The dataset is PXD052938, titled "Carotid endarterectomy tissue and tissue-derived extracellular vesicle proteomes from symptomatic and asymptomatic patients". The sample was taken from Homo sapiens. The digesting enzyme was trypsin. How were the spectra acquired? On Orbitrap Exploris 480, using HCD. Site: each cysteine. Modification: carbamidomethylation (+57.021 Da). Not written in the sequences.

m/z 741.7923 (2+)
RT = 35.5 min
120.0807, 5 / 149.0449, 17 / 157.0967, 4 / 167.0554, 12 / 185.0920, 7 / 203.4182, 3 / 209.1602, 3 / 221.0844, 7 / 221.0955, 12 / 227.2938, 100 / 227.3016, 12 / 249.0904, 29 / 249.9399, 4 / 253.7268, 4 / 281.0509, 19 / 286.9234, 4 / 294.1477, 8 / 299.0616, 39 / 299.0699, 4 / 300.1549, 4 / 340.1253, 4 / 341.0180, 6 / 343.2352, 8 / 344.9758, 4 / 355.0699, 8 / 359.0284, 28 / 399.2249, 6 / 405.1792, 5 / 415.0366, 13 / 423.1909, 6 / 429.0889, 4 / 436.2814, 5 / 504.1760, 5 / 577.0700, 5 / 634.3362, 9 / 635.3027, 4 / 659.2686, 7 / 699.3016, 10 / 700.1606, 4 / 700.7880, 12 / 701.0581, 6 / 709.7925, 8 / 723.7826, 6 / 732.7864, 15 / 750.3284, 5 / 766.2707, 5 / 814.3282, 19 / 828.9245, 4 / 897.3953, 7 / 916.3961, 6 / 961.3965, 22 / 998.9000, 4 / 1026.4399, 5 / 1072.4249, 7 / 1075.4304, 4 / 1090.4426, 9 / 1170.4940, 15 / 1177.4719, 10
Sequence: M[+15.9949]TGSEFDFEEM[+15.9949]K
Reliability: almost certain
Mods: oxidation on M1 and oxidation on M11
Calculated mass: 1481.5690 Da
Precursor error: +0.7 ppm
Share of listed intensity explained: 37%
Bond coverage: 8 of 11
Source protein: Rab GDP dissociation inhibitor beta (GDI2, P50395)
Species: Homo sapiens
Precursor neutral mass: 1481.570 Da
Peak annotations:
294.15  y2
423.19  y3
699.30  y5
814.33  y6
961.40  y7
1090.44  y8
1177.47  y9
249.09  b2
405.18  y3-H2O
635.30  y5-CH4SO
750.33  y6-CH4SO
897.40  y7-CH4SO
1026.44  y8-CH4SO
1072.42  y8-H2O
1170.49  y10-CH4SO
659.27  y11-H2O 2+
185.09  b2-CH4SO
504.18  b5-H2O
766.27  b7-H2O
221.10  a2
709.79  prec-CH4SO 2+
732.79  prec-H2O 2+
120.08  imm F